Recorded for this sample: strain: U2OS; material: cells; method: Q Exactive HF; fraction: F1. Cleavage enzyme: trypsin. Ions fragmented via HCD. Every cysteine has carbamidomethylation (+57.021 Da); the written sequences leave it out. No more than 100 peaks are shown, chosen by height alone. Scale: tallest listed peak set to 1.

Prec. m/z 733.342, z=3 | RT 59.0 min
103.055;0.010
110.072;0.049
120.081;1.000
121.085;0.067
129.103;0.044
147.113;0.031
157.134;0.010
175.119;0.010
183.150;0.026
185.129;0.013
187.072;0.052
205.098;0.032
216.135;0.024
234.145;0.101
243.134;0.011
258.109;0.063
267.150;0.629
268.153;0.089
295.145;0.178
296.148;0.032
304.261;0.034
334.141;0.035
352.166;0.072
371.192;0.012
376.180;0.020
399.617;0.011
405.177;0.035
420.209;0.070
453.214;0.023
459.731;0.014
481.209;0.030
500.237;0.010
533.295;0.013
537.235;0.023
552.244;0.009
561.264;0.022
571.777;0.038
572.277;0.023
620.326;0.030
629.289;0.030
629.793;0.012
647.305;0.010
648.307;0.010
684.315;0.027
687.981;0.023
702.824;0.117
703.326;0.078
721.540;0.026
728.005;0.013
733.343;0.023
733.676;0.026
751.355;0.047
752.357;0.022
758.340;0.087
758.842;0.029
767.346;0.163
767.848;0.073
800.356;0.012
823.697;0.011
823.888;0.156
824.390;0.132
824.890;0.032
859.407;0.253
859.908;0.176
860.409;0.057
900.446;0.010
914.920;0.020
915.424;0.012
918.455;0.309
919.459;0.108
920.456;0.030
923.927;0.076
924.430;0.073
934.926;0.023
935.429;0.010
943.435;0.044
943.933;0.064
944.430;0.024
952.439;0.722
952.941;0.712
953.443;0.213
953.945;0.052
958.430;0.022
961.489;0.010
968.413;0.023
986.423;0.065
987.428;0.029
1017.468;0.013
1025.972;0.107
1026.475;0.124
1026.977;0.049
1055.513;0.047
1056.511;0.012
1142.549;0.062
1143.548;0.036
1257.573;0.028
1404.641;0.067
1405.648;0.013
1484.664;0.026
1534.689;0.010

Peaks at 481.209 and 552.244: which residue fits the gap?
Difference 71.035, in line with alanine (A) (residue mass 71.037).

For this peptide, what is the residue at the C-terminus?
K (lysine).

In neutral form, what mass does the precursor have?
Applying (m/z − 1.00728) × 3 yields 2197.004 Da.

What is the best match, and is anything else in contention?
FFGEALEFN[+0.9840]SHPSNSIGESK
ID confidence: 99%

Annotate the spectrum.
  120.081 immonium F
  952.439 y18²⁺
  952.941 y18²⁺ iso1
  267.150 y5²⁺
  918.455 y9
  859.407 y16²⁺
  953.443 y18²⁺ iso2
  295.145 b2
  859.908 y16²⁺ iso1
  767.346 y14²⁺
  823.888 y15²⁺
  824.390 y15²⁺ iso1
  1026.475 y19²⁺ iso1
  702.824 y13²⁺
  919.459 y9 iso1
  1025.972 y19²⁺
  234.145 y2
  758.340 y14-H2O²⁺
  703.326 y13²⁺ iso1
  923.927 y17²⁺
  767.848 y14²⁺ iso1
  924.430 y17²⁺ iso1
  352.166 b3
  420.209 y4
  121.085 immonium F iso1
  1404.641 y13
  943.933 y18-NH3²⁺
  258.109 internal GEA
  1142.549 y11
  860.409 y16²⁺ iso2
  953.945 y18²⁺ iso3
  187.072 internal GE
  1026.977 y19²⁺ iso2
  110.072 immonium H
  1055.513 y10
  943.435 y18-H2O²⁺
  129.103 y1-H2O
  571.777 y11²⁺
  1143.548 y11 iso1
  334.141 internal FGE
  405.177 internal FGEA
  296.148 b2 iso1
  205.098 internal FG
  824.890 y15²⁺ iso2
  147.113 y1
  481.209 b4
  920.456 y9 iso2
  629.289 y12²⁺
  620.326 y6
  758.842 y14-H2O²⁺ iso1
  1257.573 y12
  684.315 y19³⁺
  733.676 precursor³⁺ iso1
  944.430 y18-NH3²⁺ iso1
  216.135 y2-H2O
  572.277 y11²⁺ iso1
  733.343 precursor³⁺
  453.214 a4
  914.920 y17-H2O²⁺
  459.731 y9²⁺
  533.295 y5
  185.129 internal AL
  1017.468 y19-NH3²⁺
  1405.648 y13 iso1
  371.192 internal GEAL
  1056.511 y10 iso1
  629.793 y12²⁺ iso1
  915.424 y17-H2O²⁺ iso1
  243.134 internal LE
  157.134 internal AL-CO
  900.446 y9-H2O
  552.244 b5